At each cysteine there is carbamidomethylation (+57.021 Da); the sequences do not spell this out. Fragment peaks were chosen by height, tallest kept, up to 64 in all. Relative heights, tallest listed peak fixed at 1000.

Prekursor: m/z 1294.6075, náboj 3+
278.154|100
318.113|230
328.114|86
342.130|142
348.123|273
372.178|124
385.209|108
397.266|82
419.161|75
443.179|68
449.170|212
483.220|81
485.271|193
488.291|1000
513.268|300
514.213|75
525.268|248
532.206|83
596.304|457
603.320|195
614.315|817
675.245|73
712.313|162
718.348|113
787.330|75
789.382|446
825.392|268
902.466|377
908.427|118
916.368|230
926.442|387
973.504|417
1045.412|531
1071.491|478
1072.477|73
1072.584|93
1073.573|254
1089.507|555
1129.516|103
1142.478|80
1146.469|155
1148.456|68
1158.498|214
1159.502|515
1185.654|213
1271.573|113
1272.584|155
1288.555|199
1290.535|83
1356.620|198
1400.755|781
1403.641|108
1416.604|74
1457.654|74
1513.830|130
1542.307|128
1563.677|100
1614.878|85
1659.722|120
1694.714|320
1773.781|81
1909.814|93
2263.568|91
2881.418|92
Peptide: DGGMITHITYPDDFMSQQETTISQIVALADDPLMK (90%)
Mods: none; Calculated monoisotopic mass: 3880.8209 Da; Share of listed intensity explained: 47%; Cleavages seen: 20 of 34; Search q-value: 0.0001; Order taken from the database: D1-H7, P11-D13, S16-Q17, Q18-T20, S23-Q24, P32-L33, M34-K35
Matched peaks: y2 = 278.154, internal PDD = 328.114, y4 = 488.291, y5 = 603.320, b7 = 712.313, y6 = 718.348, y7 = 789.382, b8 = 825.392, y8 = 902.466, b9-H2O = 908.427, b9 = 926.442, y9 = 973.504, b10-H2O = 1071.491, y10 = 1072.584, b10 = 1089.507, y11 = 1185.654, y13 = 1400.755, b13 = 1416.604, y14 = 1513.830, b14 = 1563.677, y15 = 1614.878, b15 = 1694.714, b17 = 1909.814

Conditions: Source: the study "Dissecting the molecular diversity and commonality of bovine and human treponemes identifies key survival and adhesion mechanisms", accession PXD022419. Sample conditions: organism: Treponema phagedenis; material: cell pellet. Proteolysis was carried out with trypsin. Acquired on Q Exactive.